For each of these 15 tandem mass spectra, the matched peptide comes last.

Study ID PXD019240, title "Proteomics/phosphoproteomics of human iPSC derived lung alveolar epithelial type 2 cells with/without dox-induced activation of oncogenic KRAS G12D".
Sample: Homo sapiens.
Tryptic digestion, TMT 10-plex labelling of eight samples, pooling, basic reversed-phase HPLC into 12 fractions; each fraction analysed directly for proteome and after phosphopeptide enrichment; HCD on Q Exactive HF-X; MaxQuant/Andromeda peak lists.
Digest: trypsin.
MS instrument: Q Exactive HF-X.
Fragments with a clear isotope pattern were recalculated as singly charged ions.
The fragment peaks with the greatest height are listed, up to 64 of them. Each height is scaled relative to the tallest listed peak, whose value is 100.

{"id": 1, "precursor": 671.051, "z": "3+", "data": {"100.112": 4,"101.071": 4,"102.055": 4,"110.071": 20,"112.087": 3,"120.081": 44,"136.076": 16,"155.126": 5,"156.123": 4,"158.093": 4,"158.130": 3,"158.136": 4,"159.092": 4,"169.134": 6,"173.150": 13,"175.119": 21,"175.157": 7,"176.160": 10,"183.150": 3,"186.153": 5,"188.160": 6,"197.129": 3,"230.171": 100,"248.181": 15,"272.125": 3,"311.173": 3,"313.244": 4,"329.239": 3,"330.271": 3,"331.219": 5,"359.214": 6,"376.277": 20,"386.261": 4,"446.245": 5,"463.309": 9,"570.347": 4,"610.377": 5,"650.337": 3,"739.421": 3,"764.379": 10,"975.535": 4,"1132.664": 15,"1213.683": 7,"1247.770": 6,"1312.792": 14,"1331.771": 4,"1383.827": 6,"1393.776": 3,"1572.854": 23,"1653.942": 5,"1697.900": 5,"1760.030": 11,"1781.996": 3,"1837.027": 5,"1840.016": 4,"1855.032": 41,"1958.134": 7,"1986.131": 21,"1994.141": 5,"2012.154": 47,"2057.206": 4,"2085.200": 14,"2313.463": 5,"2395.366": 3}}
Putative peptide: (tmt)-EFSGNPIK(tmt)VSFATR
Assignment confidence: probable
Elemental formula: C86[13C]8H149N21[15N]2O25
Intensity explained: 33%
Bond coverage: 5 of 13
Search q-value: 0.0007
Organism: Homo sapiens
Annotated peaks: 102.055: imm E | 112.087: imm R-NH3 | 120.081: imm F | 158.093: y1-NH3+ | 175.119: y1+ | 230.171: tag ion | 331.219: a1+ | 359.214: b1+ | 650.337: b4+ | 764.379: b5+ | 1247.770: y9+ | 1331.771: b8+ | 1837.027: b13+

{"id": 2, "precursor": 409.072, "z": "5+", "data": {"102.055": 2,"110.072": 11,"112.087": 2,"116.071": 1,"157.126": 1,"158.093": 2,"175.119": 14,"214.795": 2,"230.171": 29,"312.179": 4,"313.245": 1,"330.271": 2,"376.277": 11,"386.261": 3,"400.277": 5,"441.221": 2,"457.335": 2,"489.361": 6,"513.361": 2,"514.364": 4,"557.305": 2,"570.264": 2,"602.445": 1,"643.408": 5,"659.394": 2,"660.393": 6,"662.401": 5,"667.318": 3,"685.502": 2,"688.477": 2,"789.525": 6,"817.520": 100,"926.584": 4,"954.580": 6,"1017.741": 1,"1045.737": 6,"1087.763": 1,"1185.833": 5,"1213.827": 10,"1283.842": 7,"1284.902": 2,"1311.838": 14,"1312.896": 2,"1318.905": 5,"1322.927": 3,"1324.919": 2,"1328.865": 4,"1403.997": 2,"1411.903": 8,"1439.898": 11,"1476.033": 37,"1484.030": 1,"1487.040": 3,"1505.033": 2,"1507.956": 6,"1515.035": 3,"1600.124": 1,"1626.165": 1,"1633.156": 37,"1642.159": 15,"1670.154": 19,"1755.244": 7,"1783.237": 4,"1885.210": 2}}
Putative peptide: (tmt)-TK(tmt)EHK(tmt)QLLK(tmt)
Assignment confidence: confident
Elemental formula: C82[13C]16H169N19[15N]4O22
Intensity explained: 47%
Bond coverage: 7 of 8
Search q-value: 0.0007
Organism: Homo sapiens
Annotated peaks: 102.055: imm E | 110.072: imm H | 230.171: tag ion | 376.277: y1+ | 489.361: y2+ | 602.445: y3+ | 688.477: b2+ | 789.525: a3+ | 817.520: b3+ | 926.584: a4+ | 954.580: b4+ | 1087.763: y5+ | 1283.842: a5+ | 1311.838: b5+ | 1411.903: a6+ | 1439.898: b6+

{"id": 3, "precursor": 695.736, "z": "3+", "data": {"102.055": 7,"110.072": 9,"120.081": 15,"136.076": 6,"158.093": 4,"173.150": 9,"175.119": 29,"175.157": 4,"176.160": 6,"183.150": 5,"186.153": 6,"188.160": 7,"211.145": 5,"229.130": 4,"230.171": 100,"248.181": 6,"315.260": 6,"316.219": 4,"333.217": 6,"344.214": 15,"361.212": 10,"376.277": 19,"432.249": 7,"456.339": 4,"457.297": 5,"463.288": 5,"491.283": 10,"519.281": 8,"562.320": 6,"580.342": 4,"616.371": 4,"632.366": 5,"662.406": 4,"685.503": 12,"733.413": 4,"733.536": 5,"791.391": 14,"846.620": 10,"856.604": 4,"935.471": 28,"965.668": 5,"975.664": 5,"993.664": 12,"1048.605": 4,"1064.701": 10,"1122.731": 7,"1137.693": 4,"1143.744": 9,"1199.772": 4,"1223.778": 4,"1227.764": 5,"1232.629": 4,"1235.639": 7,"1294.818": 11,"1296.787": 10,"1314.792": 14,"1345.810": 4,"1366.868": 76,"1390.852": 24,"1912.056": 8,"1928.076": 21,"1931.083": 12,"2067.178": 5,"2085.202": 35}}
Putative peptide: (tmt)-NFANDATFEIK(tmt)K(tmt)
Assignment confidence: confident
Elemental formula: C87[13C]12H156N19[15N]3O26
Intensity explained: 38%
Bond coverage: 10 of 11
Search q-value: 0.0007
Organism: Homo sapiens
Annotated peaks: 102.055: imm E | 120.081: imm F | 230.171: tag ion | 316.219: a1+ | 344.214: b1+ | 376.277: y1+ | 463.288: a2+ | 491.283: b2+ | 562.320: b3+ | 733.536: y2+ | 791.391: b5+ | 846.620: y3+ | 975.664: y4+ | 1122.731: y5+ | 1223.778: y6+ | 1294.818: y7+ | 2085.202: p+

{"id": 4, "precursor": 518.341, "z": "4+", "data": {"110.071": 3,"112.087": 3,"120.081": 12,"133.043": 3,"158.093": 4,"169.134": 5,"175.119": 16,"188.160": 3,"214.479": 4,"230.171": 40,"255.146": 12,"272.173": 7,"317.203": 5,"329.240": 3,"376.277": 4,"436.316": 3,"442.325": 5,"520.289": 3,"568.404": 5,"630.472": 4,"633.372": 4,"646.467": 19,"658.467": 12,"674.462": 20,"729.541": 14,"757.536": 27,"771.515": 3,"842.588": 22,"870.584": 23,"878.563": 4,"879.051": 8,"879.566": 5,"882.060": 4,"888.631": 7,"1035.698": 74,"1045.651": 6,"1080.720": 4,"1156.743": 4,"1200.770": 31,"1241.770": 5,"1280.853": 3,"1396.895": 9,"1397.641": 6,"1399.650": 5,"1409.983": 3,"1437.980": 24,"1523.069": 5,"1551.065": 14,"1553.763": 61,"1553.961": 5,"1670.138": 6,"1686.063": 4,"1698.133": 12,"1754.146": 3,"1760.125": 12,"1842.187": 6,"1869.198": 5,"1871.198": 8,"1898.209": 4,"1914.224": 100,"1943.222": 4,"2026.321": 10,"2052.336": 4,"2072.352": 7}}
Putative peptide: (tmt)-SK(tmt)PVPLK(tmt)LFTPR
Assignment confidence: confident
Elemental formula: C90[13C]12H171N20[15N]3O21
Intensity explained: 41%
Bond coverage: 10 of 11
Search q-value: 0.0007
Organism: Homo sapiens
Annotated peaks: 112.087: imm R-NH3 | 120.081: imm F | 158.093: y1-NH3+ | 175.119: y1+ | 230.171: tag ion | 255.146: y2-NH3+ | 272.173: y2+ | 317.203: b1+ | 520.289: y4+ | 568.404: PLK(tmt) internal | 633.372: y5+ | 646.467: a2+ | 674.462: b2+ | 771.515: b3+ | 842.588: a4+ | 870.584: b4+ | 1080.720: b6+ | 1200.770: y8+ | 1396.895: y10+ | 1409.983: a7+ | 1437.980: b7+ | 1523.069: a8+ | 1551.065: b8+ | 1670.138: a9+ | 1698.133: b9+ | 1754.146: y11+

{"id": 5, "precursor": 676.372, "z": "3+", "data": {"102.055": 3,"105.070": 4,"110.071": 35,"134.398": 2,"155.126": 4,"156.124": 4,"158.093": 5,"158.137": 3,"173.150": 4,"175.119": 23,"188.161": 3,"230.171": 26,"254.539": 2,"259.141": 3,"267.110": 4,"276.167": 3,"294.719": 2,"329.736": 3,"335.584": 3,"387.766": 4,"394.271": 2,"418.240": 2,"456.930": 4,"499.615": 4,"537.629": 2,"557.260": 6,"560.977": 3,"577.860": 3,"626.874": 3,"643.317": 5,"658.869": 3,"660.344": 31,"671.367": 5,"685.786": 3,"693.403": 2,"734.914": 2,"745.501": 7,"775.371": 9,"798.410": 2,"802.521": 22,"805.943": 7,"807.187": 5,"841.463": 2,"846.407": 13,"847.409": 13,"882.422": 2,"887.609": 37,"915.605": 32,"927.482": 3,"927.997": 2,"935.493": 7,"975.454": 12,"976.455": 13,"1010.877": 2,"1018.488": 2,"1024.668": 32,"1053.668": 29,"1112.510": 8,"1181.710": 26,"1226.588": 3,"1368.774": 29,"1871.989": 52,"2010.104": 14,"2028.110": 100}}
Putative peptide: (tmt)-K(tmt)ASGLHEADQNAATR
Assignment confidence: confident
Elemental formula: C79[13C]8H145N25[15N]2O28
Intensity explained: 47%
Bond coverage: 11 of 14
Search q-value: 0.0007
Organism: Homo sapiens
Annotated peaks: 102.055: imm E | 110.071: imm H | 158.093: y1-NH3+ | 175.119: y1+ | 230.171: tag ion | 259.141: y2-NH3+ | 276.167: y2+ | 329.736: b2++ | 418.240: y4+ | 626.874: b8++ | 643.317: y6-NH3+ | 660.344: y6+ | 745.501: b3+ | 775.371: y7+ | 802.521: b4+ | 846.407: y8+ | 847.409: y8+ 13C | 887.609: a5+ | 915.605: b5+ | 975.454: y9+ | 976.455: y9+ 13C | 1112.510: y10+ | 1181.710: b7+

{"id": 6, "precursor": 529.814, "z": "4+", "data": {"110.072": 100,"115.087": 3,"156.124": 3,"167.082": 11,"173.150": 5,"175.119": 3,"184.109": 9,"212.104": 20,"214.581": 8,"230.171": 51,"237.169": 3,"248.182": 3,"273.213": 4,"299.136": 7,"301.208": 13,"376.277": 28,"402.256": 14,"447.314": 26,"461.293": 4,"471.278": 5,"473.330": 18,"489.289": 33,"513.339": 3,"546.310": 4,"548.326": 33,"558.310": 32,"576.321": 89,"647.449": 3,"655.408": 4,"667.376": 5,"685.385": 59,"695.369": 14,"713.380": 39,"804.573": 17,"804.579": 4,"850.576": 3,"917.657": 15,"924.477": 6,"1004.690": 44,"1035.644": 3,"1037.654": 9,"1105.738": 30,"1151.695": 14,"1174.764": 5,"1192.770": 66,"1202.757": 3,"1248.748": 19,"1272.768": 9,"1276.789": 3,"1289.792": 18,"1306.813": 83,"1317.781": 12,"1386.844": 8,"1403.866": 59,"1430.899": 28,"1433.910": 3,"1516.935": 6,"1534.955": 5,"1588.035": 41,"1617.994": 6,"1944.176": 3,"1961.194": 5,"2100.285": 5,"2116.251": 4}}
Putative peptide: (tmt)-ATSSHPNSTSLK(tmt)AK(tmt)
Assignment confidence: confident
Elemental formula: C83[13C]12H161N22[15N]3O28
Intensity explained: 79%
Bond coverage: 13 of 13
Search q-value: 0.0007
Organism: Homo sapiens
Annotated peaks: 110.072: imm H | 184.109: PN-CO internal | 212.104: PN internal | 230.171: tag ion | 273.213: a1+ | 299.136: PNS internal | 301.208: b1+ | 376.277: y1+ | 402.256: b2+ | 447.314: y2+ | 461.293: a3+ | 471.278: b3-H2O+ | 489.289: b3+ | 548.326: a4+ | 558.310: b4-H2O+ | 576.321: b4+ | 685.385: a5+ | 695.369: b5-H2O+ | 713.380: b5+ | 804.573: y3+ | 917.657: y4+ | 924.477: b7+ | 1004.690: y5+ | 1105.738: y6+ | 1174.764: y7-H2O+ | 1192.770: y7+ | 1289.792: y8-NH3+ | 1306.813: y8+ | 1386.844: y9-NH3+ | 1403.866: y9+ | 2116.251: p+

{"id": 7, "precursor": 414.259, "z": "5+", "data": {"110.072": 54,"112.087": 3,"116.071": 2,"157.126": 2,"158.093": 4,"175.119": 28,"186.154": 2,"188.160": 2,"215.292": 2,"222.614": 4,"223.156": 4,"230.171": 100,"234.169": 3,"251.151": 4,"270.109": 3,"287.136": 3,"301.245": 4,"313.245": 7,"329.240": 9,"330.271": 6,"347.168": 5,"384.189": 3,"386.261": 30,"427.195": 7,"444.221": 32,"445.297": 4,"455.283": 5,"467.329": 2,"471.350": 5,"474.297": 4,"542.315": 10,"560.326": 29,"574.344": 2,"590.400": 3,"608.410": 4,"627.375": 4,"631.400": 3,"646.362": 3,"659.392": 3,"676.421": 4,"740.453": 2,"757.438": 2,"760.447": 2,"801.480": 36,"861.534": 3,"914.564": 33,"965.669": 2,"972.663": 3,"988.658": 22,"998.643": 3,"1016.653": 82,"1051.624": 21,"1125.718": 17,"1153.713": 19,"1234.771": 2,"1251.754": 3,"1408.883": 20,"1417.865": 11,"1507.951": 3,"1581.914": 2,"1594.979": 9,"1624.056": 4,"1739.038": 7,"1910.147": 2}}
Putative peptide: (tmt)-VGSSVK(tmt)HLK(tmt)PGDR
Assignment confidence: confident
Elemental formula: C83[13C]12H162N23[15N]3O24
Intensity explained: 88%
Bond coverage: 11 of 12
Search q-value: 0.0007
Organism: Homo sapiens
Annotated peaks: 110.072: imm H | 112.087: imm R-NH3 | 158.093: y1-NH3+ | 175.119: y1+ | 222.614: y4++ | 223.156: HL-CO internal | 230.171: tag ion | 251.151: HL internal | 270.109: PGD internal | 301.245: a1+ | 329.240: b1+ | 347.168: y3+ | 386.261: b2+ | 427.195: y4-NH3+ | 444.221: y4+ | 445.297: a3+ | 455.283: b3-H2O+ | 471.350: LK(tmt) internal | 542.315: b4-H2O+ | 560.326: b4+ | 608.410: K(tmt)HL internal | 631.400: a5+ | 659.392: b5+ | 801.480: y5+ | 914.564: y6+ | 965.669: K(tmt)HLK(tmt) internal | 988.658: a6+ | 998.643: b6-H2O+ | 1016.653: b6+ | 1051.624: y7+ | 1125.718: a7+ | 1153.713: b7+ | 1408.883: y8+ | 1507.951: y9+ | 1594.979: y10+ | 1624.056: b9+ | 1739.038: y12+

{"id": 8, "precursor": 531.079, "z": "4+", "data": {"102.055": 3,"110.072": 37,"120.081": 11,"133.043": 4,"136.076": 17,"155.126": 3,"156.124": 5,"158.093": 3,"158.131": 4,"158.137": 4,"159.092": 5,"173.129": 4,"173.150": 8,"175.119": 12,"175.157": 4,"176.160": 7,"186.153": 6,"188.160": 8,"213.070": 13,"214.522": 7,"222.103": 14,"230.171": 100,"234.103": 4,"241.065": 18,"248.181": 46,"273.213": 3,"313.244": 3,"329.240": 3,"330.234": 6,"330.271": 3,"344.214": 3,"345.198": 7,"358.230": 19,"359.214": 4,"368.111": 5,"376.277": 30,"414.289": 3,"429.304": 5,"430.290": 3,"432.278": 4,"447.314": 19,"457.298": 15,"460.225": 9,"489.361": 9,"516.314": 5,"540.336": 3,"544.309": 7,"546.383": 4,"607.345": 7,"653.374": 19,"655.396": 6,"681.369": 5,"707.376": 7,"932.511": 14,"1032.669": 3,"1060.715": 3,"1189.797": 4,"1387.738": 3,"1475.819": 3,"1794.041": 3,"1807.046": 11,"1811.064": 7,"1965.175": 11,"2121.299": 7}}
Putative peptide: (tmt)-DDK(tmt)DTIEK(tmt)LK(tmt)
Assignment confidence: probable
Elemental formula: C83[13C]16H169N17[15N]4O28
Intensity explained: 29%
Bond coverage: 5 of 9
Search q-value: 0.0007
Annotated peaks: 102.055: imm E | 230.171: tag ion | 345.198: b1+ | 376.277: y1+ | 460.225: b2+ | 489.361: y2+ | 932.511: b4+ | 1189.797: y6+ | 2121.299: p+

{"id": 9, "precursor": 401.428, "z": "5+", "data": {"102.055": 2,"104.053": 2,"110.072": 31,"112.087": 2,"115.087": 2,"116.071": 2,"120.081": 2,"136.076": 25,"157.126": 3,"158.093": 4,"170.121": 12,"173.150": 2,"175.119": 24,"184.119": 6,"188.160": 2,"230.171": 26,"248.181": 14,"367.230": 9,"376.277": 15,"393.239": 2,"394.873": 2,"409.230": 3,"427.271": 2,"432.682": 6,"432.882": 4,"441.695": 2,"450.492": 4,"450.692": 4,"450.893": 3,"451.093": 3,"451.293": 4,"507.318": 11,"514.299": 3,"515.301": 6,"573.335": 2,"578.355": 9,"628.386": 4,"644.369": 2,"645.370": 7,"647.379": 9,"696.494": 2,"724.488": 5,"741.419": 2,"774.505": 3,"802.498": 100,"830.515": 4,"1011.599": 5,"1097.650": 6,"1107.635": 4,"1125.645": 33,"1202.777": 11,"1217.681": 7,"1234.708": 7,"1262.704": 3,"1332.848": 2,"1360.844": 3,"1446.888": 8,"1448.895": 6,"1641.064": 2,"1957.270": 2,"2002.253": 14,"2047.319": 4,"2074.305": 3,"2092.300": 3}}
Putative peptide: (tmt)-HK(tmt)ETGNHYAMK(tmt)
Assignment confidence: confident
Elemental formula: C80[13C]12H146N21[15N]3O23S
Intensity explained: 40%
Bond coverage: 9 of 10
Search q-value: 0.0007
Organism: Homo sapiens
Annotated peaks: 102.055: imm E | 104.053: imm M | 110.072: imm H | 136.076: imm Y | 184.119: b1++ | 230.171: tag ion | 367.230: b1+ | 376.277: y1+ | 427.271: b3++ | 507.318: y2+ | 578.355: y3+ | 696.494: a2+ | 724.488: b2+ | 741.419: y4+ | 1011.599: b5+ | 1097.650: a6+ | 1107.635: b6-H2O+ | 1125.645: b6+ | 1234.708: a7+ | 1262.704: b7+

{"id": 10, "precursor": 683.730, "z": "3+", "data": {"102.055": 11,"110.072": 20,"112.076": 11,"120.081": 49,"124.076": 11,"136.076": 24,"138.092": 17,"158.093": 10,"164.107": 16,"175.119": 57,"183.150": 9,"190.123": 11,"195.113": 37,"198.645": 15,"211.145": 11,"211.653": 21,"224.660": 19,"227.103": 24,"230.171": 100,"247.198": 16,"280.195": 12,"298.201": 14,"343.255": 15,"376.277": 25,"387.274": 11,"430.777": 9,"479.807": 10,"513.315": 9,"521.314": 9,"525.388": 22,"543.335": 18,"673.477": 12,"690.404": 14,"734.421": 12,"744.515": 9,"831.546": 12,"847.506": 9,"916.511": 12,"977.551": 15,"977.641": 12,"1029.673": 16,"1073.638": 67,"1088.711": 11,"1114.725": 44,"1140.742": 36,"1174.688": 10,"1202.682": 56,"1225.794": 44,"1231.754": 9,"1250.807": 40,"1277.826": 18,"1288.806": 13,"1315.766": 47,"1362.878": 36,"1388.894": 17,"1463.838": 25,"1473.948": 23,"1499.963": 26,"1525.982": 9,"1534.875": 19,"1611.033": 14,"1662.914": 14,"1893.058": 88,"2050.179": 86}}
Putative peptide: (tmt)-NK(tmt)ASVDELFAEIVR
Assignment confidence: probable
Elemental formula: C86[13C]8H155N21[15N]2O27
Intensity explained: 32%
Bond coverage: 6 of 13
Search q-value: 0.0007
Organism: Homo sapiens
Annotated peaks: 102.055: imm E | 120.081: imm F | 158.093: y1-NH3+ | 175.119: y1+ | 230.171: tag ion | 387.274: y3+ | 479.807: b5++ | 673.477: a2+ | 734.421: y6+ | 744.515: a3+ | 847.506: y7+ | 1073.638: b6+ | 1174.688: a7+ | 1202.682: b7+ | 1315.766: b8+ | 1662.914: b11+

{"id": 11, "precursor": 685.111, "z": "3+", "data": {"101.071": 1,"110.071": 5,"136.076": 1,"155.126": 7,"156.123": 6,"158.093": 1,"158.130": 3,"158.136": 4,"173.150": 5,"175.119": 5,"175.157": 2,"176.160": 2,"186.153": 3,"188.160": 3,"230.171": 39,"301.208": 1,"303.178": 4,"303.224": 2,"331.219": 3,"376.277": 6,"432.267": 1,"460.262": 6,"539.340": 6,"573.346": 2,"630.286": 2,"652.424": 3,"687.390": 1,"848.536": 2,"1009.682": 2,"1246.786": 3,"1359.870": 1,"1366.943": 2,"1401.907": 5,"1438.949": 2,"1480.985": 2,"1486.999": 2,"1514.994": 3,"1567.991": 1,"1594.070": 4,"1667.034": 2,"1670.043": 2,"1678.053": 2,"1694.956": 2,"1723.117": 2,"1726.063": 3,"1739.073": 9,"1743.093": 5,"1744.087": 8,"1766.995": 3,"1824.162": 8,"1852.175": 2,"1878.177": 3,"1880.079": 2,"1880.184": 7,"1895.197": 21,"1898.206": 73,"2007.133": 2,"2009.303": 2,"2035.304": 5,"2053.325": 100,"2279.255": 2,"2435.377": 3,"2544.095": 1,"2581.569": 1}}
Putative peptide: (tmt)-TEINK(tmt)K(tmt)IYK(tmt)
Assignment confidence: probable
Elemental formula: C84[13C]16H169N17[15N]4O23
Intensity explained: 46%
Bond coverage: 8 of 8
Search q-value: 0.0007
Organism: Homo sapiens
Annotated peaks: 136.076: imm Y | 230.171: tag ion | 303.224: a1+ | 331.219: b1+ | 376.277: y1+ | 432.267: a2+ | 460.262: b2+ | 539.340: y2+ | 573.346: b3+ | 652.424: y3+ | 687.390: b4+ | 1009.682: y4+ | 1366.943: y5+ | 1401.907: b6+ | 1480.985: y6+ | 1486.999: a7+ | 1514.994: b7+ | 1594.070: y7+ | 1678.053: b8+ | 1723.117: y8+ | 2053.325: p+

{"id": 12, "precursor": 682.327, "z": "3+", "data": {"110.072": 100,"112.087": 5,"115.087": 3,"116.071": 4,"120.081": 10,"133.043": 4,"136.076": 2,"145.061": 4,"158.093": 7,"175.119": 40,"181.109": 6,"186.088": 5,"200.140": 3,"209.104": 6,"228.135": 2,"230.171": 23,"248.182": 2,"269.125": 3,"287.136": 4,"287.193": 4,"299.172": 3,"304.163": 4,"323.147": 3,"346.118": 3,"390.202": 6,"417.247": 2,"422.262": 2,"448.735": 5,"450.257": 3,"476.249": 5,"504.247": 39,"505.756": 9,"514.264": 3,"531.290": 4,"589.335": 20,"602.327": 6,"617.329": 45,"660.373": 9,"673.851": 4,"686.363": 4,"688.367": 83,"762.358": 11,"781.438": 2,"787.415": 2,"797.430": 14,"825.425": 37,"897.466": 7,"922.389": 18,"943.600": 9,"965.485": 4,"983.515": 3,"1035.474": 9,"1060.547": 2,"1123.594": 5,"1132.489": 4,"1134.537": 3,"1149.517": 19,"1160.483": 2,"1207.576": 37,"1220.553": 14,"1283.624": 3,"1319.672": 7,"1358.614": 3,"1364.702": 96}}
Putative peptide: (tmt)-C(cam)NLAHANLC(cam)C(cam)ANLER
Assignment confidence: confident
Elemental formula: C79[13C]4H138N27[15N]O26S3
Intensity explained: 72%
Bond coverage: 14 of 14
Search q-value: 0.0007
Organism: Homo sapiens
Annotated peaks: 110.072: imm H | 112.087: imm R-NH3 | 133.043: imm C(cam) | 158.093: y1-NH3+ | 175.119: y1+ | 181.109: AH-CO internal | 186.088: AN internal | 200.140: NL-CO internal | 209.104: AH internal | 228.135: NL internal | 230.171: tag ion | 287.136: y2-NH3+ | 299.172: NLA internal | 304.163: y2+ | 323.147: HAN internal | 346.118: C(cam)AN internal | 390.202: b1+ | 417.247: y3+ | 448.735: b6++ | 476.249: a2+ | 504.247: b2+ | 505.756: b7++ | 514.264: y4-NH3+ | 531.290: y4+ | 589.335: a3+ | 602.327: y5+ | 617.329: b3+ | 660.373: a4+ | 688.367: b4+ | 762.358: y6+ | 797.430: a5+ | 825.425: b5+ | 922.389: y7+ | 1035.474: y8+ | 1123.594: b8+ | 1132.489: y9-NH3+ | 1149.517: y9+ | 1220.553: y10+ | 1283.624: b9+

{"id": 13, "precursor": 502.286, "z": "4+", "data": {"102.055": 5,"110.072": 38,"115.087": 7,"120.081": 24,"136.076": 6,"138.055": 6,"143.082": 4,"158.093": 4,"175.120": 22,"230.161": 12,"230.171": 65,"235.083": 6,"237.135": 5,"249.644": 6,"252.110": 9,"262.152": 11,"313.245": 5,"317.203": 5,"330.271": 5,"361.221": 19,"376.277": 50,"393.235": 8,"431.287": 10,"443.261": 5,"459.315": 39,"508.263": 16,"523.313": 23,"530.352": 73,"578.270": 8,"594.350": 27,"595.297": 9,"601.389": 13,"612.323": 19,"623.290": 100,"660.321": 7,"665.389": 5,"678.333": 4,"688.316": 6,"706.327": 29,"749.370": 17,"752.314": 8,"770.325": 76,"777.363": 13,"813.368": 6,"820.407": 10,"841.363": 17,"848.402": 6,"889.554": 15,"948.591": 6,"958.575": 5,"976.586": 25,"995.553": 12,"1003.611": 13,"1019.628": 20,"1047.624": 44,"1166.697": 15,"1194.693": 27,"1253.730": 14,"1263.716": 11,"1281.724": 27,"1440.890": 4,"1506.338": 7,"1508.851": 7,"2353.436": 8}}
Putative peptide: (tmt)-STNK(tmt)SAFSINHVSR
Assignment confidence: confident
Elemental formula: C81[13C]8H146N24[15N]2O26
Intensity explained: 39%
Bond coverage: 11 of 13
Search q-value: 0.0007
Organism: Homo sapiens
Annotated peaks: 110.072: imm H | 120.081: imm F | 158.093: y1-NH3+ | 175.120: y1+ | 230.171: tag ion | 249.644: y4++ | 262.152: y2+ | 317.203: b1+ | 361.221: y3+ | 595.297: y5-NH3+ | 612.323: y5+ | 889.554: b4+ | 948.591: a5+ | 958.575: b5-H2O+ | 976.586: b5+ | 1019.628: a6+ | 1047.624: b6+ | 1166.697: a7+ | 1194.693: b7+ | 1253.730: a8+ | 1263.716: b8-H2O+ | 1281.724: b8+ | 1508.851: b10+

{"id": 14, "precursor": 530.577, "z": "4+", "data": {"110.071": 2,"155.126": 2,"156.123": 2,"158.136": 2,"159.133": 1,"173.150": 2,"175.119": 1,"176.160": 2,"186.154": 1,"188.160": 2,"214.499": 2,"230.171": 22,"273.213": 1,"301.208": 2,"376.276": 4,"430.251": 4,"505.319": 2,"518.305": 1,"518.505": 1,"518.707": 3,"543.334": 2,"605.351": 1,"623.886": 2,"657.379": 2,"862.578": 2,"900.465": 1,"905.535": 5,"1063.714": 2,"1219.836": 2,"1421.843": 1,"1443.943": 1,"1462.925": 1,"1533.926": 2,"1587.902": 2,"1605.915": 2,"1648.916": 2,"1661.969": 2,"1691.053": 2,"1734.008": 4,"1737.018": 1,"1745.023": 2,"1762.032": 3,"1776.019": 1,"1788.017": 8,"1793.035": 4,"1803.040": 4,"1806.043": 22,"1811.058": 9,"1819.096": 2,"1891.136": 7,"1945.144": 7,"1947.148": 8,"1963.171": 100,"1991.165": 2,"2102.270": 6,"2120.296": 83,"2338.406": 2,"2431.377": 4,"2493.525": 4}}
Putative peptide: (tmt)-AELNNEK(tmt)K(tmt)EK(tmt)
Assignment confidence: probable
Elemental formula: C82[13C]16H167N19[15N]4O27
Intensity explained: 13%
Bond coverage: 8 of 9
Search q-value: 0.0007
Organism: Homo sapiens
Annotated peaks: 230.171: tag ion | 273.213: a1+ | 301.208: b1+ | 376.276: y1+ | 430.251: b2+ | 505.319: y2+ | 543.334: b3+ | 657.379: b4+ | 862.578: y3+ | 900.465: b6+ | 1219.836: y4+ | 1462.925: y6+ | 1819.096: y9+

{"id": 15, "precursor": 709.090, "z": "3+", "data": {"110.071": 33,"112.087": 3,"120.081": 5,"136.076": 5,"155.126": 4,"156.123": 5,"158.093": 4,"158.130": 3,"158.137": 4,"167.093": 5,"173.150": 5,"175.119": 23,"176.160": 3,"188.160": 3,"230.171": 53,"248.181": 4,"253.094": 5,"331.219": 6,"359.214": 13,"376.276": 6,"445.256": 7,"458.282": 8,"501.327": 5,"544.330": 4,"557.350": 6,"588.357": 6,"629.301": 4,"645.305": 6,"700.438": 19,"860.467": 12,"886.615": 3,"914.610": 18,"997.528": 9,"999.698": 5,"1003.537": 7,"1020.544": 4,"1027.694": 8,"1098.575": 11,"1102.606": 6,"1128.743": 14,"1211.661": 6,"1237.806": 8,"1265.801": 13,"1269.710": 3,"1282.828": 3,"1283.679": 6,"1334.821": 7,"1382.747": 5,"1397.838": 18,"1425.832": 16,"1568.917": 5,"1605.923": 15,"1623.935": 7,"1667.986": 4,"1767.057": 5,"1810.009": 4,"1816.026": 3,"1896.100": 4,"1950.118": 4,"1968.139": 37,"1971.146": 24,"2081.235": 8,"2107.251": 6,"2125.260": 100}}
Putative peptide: (tmt)-EVVK(tmt)ITHC(cam)PTLLTR
Assignment confidence: confident
Elemental formula: C89[13C]8H167N23[15N]2O25S
Intensity explained: 67%
Bond coverage: 10 of 13
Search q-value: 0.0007
Organism: Homo sapiens
Annotated peaks: 110.071: imm H | 112.087: imm R-NH3 | 158.093: y1-NH3+ | 175.119: y1+ | 230.171: tag ion | 331.219: a1+ | 359.214: b1+ | 458.282: b2+ | 557.350: b3+ | 700.438: y6+ | 860.467: y7+ | 886.615: a4+ | 914.610: b4+ | 997.528: y8+ | 999.698: a5+ | 1027.694: b5+ | 1098.575: y9+ | 1128.743: b6+ | 1211.661: y10+ | 1237.806: a7+ | 1265.801: b7+ | 1397.838: a8+ | 1425.832: b8+ | 1568.917: y11+ | 1605.923: b10-H2O+ | 1623.935: b10+ | 1667.986: y12+ | 1767.057: y13+ | 2125.260: p+